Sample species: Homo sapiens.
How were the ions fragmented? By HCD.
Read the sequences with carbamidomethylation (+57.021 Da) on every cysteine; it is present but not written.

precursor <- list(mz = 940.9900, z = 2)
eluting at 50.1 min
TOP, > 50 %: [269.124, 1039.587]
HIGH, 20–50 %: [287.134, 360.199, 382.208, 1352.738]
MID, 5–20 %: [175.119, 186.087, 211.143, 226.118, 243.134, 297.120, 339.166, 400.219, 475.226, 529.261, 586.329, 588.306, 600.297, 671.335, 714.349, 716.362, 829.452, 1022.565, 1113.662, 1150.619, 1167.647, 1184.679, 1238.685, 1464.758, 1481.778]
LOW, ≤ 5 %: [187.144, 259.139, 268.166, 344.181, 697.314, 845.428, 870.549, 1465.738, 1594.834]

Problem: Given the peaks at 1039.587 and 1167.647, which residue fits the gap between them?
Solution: The spacing comes out at 128.060. That corresponds to glutamine (Q), residue mass 128.059.

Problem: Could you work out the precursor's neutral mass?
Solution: The expression (m/z − 1.00728) × 2 evaluates to 1879.965 Da.

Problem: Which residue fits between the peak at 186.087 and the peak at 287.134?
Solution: Observed difference: 101.047. Matching residue: threonine (T). Residue mass: 101.048.

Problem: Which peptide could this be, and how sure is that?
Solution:
* [+43.0058]-AATIENAQPILQIDNAR 0.90

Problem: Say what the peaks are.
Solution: 1039.587 y9; 269.124 b3-H2O; 382.208 b4-H2O; 360.199 y3; 287.134 b3; 1352.738 y12; 1167.647 y10; 1481.778 y13; 475.226 y4; 186.087 b2; 716.362 y6; 529.261 b5; 1238.685 y11; 588.306 y5; 829.452 y7; 400.219 b4; 226.118 int. QP; 1150.619 y10-NH3; 175.119 y1; 1022.565 y9-NH3; 211.143 int. PI; 243.134 int. IE; 344.181 int. TIE; 697.314 b7-NH3; 259.139 a3

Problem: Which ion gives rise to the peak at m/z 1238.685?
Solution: At m/z 1238.685 the ion is y11, which denotes the last 11 residues (AQPILQIDNAR), charge 1+.

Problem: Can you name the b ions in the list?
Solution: b2, b3, b4 and b5.

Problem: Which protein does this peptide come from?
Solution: Keratin, type I cytoskeletal 16 (KRT16, P08779), residues 180 to 196.

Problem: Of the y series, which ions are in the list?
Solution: y1, y3, y4, y5, y6, y7, y9, y10, y11, y12 and y13.